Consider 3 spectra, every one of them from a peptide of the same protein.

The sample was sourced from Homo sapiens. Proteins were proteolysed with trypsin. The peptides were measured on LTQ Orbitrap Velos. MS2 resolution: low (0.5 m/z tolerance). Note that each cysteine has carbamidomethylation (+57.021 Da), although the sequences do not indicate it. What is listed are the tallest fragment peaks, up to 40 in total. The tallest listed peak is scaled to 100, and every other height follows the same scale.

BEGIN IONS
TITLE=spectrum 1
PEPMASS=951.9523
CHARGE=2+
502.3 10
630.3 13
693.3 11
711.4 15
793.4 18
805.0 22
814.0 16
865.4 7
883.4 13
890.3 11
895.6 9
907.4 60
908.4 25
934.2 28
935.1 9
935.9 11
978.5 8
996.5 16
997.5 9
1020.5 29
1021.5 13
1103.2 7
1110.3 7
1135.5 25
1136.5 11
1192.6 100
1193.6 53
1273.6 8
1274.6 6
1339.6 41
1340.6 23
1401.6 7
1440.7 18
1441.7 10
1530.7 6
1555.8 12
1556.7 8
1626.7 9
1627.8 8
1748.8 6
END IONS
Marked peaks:
y(4)	502.3
y(5)	630.3
y(6)	793.4
y(7)	907.4
y(8)	1020.5
y(9)	1135.5
y(10)	1192.6
y(11)	1339.6
y(12)	1440.7
y(13)	1555.8
y(14)	1626.7
y(14)++	814.0
y(15)++	895.6
b(6)	711.4
b(8)	883.4
b(9)	996.5
b(11)	1273.6
b(12)	1401.6
b(13)	1530.7
b(15)	1748.8
y(14)-H2O++	805.0
b(6)-H2O	693.3
b(8)-H2O	865.4
b(9)-H2O	978.5
y(7) M+1	908.4
b(9) M+1	997.5
y(8) M+1	1021.5
y(9) M+1	1136.5
y(10) M+1	1193.6
b(11) M+1	1274.6
y(11) M+1	1340.6
y(12) M+1	1441.7
y(13) M+1	1556.7
y(14) M+1	1627.8
Top candidate: IYADTFGDINYQEFAK(+8)
Probability: 0.99

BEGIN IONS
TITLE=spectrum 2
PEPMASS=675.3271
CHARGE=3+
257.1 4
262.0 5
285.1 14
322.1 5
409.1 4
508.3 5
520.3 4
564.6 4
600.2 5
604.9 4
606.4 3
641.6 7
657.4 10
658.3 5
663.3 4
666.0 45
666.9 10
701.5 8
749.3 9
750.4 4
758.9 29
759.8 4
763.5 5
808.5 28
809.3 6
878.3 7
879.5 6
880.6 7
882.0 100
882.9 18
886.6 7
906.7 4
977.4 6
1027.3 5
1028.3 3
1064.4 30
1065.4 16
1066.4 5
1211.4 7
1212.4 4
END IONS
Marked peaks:
y(4)	520.3
y(5)	657.4
y(7)	886.6
y(11)++	701.5
y(12)++	758.9
y(13)++	808.5
y(14)++	882.0
b(2)	262.0
b(3)	409.1
b(7)-H2O	878.3
y(5) M+1	658.3
Top candidate: TCFVDCLIEQTHPEIR(+6)
Probability: 0.99

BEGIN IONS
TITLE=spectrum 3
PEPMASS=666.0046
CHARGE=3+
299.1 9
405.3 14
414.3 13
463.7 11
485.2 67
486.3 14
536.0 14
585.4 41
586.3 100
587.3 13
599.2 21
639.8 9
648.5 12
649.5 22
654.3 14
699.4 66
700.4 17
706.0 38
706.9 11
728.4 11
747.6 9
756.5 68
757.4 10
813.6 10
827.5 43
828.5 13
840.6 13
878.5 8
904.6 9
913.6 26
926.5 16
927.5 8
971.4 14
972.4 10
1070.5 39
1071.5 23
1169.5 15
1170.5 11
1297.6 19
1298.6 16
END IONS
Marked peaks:
y(2)	299.1
y(3)	485.2
y(4)	586.3
y(5)	699.4
y(6)	827.5
y(6)++	414.3
y(7)	926.5
y(7)++	463.7
y(13)++	813.6
y(15)++	913.6
b(6)	599.2
b(7)	728.4
b(9)	971.4
b(10)	1070.5
b(10)++	536.0
b(11)	1169.5
b(11)++	585.4
b(12)	1297.6
b(12)++	649.5
b(13)++	706.0
b(14)++	756.5
y(15)-H2O++	904.6
b(15)-H2O++	840.6
y(4) M+1	587.3
y(6) M+1	828.5
y(7) M+1	927.5
b(9) M+1	972.4
b(10) M+1	1071.5
b(11) M+1	1170.5
b(12) M+1	1298.6
Top candidate: GLAEDIENEVVQITWNR(+10)
Probability: 0.99

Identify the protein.
116 kDa U5 small nuclear ribonucleoprotein component (EFTUD2, Q15029).

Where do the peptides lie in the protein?
TCFVDCLIEQTHPEIR (143-158), IYADTFGDINYQEFAK (326-341), GLAEDIENEVVQITWNR (695-711).

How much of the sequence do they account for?
49/972 residues (5%).